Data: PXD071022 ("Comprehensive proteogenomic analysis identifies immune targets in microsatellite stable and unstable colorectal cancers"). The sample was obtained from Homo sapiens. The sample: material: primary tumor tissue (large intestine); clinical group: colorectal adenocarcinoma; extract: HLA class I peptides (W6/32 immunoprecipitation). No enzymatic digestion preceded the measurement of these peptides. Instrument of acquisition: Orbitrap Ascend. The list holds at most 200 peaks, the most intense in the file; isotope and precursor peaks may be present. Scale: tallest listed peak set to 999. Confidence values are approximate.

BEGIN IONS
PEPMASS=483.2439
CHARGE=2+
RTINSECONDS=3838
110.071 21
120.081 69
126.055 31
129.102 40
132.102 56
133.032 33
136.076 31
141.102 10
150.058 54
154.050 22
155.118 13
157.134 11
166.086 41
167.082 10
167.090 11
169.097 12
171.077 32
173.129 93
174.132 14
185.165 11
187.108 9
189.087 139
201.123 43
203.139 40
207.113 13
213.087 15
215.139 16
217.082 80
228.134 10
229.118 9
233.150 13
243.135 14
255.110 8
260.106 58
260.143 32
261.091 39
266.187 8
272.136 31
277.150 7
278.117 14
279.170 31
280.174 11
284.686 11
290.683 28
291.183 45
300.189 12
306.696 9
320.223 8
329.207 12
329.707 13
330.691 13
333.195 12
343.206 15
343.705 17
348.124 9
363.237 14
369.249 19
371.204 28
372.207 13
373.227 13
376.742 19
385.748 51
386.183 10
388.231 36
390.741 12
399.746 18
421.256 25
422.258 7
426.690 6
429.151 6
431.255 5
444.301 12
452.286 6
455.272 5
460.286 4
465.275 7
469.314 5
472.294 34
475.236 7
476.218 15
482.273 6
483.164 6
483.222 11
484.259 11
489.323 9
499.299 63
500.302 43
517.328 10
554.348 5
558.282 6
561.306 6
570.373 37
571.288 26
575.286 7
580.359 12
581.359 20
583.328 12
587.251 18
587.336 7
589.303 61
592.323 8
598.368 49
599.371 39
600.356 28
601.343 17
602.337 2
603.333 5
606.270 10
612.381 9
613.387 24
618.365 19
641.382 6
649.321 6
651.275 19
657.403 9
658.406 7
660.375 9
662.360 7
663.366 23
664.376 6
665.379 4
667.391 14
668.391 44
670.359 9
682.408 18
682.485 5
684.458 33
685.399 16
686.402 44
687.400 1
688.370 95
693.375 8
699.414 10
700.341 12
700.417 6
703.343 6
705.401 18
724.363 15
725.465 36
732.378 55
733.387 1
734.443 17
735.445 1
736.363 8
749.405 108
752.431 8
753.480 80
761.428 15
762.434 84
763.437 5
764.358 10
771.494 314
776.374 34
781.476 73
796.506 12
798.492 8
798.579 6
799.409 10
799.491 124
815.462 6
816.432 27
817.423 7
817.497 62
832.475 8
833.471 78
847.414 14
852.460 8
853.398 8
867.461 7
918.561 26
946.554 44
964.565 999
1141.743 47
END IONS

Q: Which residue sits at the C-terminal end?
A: Residue: methionine (M).

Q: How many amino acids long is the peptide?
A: Residue count: 8.

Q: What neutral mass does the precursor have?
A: It comes to 964.473 Da, via (m/z − 1.00728) × 2.

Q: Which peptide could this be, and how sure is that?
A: SEMKLVQM, very high, 99%

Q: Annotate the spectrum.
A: 150.058 (y1 +M), 278.117 (y2 +Q), 618.365 (y5 +KLV), 749.405 (y6 +M), 217.082 (b2 +SE), 348.124 (b3 +M), 476.218 (b4 +K), 589.303 (b5 +L), 688.370 (b6 +V), 816.432 (b7 +Q), 260.106 (y2-H2O), 261.091 (y2-NH3), 601.343 (y5-NH3), 732.378 (y6-NH3), 571.288 (b5-H2O), 670.359 (b6-H2O), 799.409 (b7-NH3), 189.087 (a2), 561.306 (a5), 660.375 (a6), 733.387 (y6-NH3+i)